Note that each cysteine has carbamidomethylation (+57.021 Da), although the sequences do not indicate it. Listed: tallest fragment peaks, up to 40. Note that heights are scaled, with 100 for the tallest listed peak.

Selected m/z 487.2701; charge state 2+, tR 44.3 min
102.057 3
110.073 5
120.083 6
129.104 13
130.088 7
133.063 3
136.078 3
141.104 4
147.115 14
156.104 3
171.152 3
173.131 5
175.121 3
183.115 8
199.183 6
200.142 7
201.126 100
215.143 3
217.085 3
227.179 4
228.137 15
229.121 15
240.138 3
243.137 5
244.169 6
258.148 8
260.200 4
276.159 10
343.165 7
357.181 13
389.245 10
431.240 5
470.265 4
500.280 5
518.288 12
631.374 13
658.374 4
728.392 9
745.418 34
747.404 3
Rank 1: DLNIEIEK
Certainty: 99%
Modifications: none
Calculated mass: 972.5128 Da
Error: +13.2 ppm
Intensity explained: 79%
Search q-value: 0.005
Protein match: Phosphonate ABC transporter ATP-binding protein (phnC, A0AAW9JV11)
Residues: 30-37
Protein's organism: Carnobacterium maltaromaticum
Observed mass: 972.526 Da
Residues the ladder does not order: D1-L2
What each peak is:
m/z 102.057: imm E
m/z 129.104: y1-H2O
m/z 130.088: y1-NH3
m/z 147.115: y1
m/z 200.142: int. LN-CO
m/z 201.126: a2
m/z 215.143: int. IE-CO
m/z 228.137: int. LN
m/z 229.121: b2
m/z 243.137: int. IE
m/z 258.148: y2-H2O
m/z 276.159: y2
m/z 343.165: b3
m/z 357.181: int. NIE
m/z 389.245: y3
m/z 470.265: int. LNIE
m/z 500.280: y4-H2O
m/z 518.288: y4
m/z 631.374: y5
m/z 728.392: y6-NH3
m/z 745.418: y6

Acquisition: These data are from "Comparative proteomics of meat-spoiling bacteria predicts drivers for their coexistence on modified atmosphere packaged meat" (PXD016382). The sample was digested using trypsin. Spectra were recorded on Q Exactive HF-X using HCD fragmentation.